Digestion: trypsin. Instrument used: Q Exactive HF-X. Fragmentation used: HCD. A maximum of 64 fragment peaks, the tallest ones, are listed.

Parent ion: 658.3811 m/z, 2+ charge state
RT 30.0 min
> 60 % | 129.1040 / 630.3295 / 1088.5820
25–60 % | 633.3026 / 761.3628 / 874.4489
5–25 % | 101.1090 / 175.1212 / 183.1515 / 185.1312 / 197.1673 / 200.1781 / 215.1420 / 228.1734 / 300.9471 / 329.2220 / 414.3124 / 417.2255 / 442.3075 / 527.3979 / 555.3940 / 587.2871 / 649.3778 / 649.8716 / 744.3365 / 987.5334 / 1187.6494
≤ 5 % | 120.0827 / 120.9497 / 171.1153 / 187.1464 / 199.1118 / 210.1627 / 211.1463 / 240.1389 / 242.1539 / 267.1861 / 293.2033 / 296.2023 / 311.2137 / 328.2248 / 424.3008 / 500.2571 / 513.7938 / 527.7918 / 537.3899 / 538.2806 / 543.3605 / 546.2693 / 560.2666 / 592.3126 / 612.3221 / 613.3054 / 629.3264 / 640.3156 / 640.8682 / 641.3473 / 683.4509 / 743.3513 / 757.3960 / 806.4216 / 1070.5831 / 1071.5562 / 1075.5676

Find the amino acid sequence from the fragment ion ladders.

Precursor neutral mass is 1314.748 Da (m/z 658.3811, charge state 2+).

y ions: C-terminus first, starting mass water plus a proton (19.018):
y1 175.1212: +156.1034 = R
y3 417.2255: +242.1043 = a gap that could be N + Q
y4 546.2693: +129.0438 = E
y5 633.3026: +87.0333 = S
y6 761.3628: +128.0602 = Q
y7 874.4489: +113.0861 = L/I
y8 987.5334: +113.0845 = L/I
y9 1088.5820: +101.0486 = T
y10 1187.6494: +99.0674 = V
MH+ exceeds the last y ion by 128.11, corresponding to K

b-ion ladder, read starting at the N-terminus, from a single proton (1.007):
b2 228.1734: +227.1661 = a gap that could be K + V
b3 329.2220: +101.0486 = T
b4 442.3075: +113.0855 = L/I
b5 555.3940: +113.0865 = L/I
b6 683.4509: +128.0569 = Q

These steps get as far as KVTLLQSE[242.1043 Da]R, leaving the gaps open. Any L could be I.

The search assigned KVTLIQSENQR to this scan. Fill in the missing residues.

242.1043 Da is NQ, whose residues add up to 242.102.
Total: 1314.726 Da calculated, 1314.748 Da from the precursor.

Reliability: very high, 99%
Fragment ions: 101.1090: a1, 175.1212: y1, 187.1464: internal-TL-CO, 200.1781: a2, 210.1627: b2-H2O, 211.1463: b2-NH3, 215.1420: internal-TL, 228.1734: b2, 242.1539: internal-IQ, 311.2137: b3-H2O, 328.2248: internal-TLI, 329.2220: b3, 414.3124: a4, 417.2255: y3, 424.3008: b4-H2O, 442.3075: b4, 527.3979: a5, 546.2693: y4, 555.3940: b5, 633.3026: y5, 649.3778: p-H2O 2+, 683.4509: b6, 743.3513: y6-H2O, 744.3365: y6-NH3, 761.3628: y6, 874.4489: y7, 987.5334: y8, 1071.5562: y9-NH3, 1088.5820: y9, 1187.6494: y10